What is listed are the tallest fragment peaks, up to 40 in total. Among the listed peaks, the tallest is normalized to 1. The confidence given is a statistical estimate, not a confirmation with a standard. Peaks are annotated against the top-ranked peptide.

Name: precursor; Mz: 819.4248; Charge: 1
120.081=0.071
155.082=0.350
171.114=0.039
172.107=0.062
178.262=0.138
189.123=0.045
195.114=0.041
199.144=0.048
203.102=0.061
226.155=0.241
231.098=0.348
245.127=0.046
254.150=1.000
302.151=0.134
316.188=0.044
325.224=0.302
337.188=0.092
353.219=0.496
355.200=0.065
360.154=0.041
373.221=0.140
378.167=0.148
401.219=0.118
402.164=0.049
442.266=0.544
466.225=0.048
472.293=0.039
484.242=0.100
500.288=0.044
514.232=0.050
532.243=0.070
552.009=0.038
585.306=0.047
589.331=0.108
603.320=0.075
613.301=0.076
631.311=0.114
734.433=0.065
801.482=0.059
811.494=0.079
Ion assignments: Imm-F 120.081 | y2-H2O 171.114 | y2 189.123 | a2 203.102 | b2 231.098 | internal PGV 254.150 | internal FPG 302.151 | internal PGVV 353.219 | b3 378.167 | internal FPGV 401.219 | y5 442.266 | b5-H2O 514.232 | b5 532.243 | y6 589.331 | b6-H2O 613.301 | b6 631.311
Proposed sequence: TEFPGVVA, probability 98%
Chemical formula: C38H58N8O12 | Theoretical neutral mass: 818.4174 Da | Precursor mass error: +0.1 ppm | Explained intensity: 60% | Species: Homo sapiens | Measured neutral mass: 818.418 Da

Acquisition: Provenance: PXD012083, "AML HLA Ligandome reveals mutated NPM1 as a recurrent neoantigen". The sample derives from Homo sapiens. Sample details: clinical group: acute myeloid leukemia; extract: HLA-bound peptides (immunoprecipitation). The peptides were not produced by a protease digestion step. Which fragmentation method? HCD.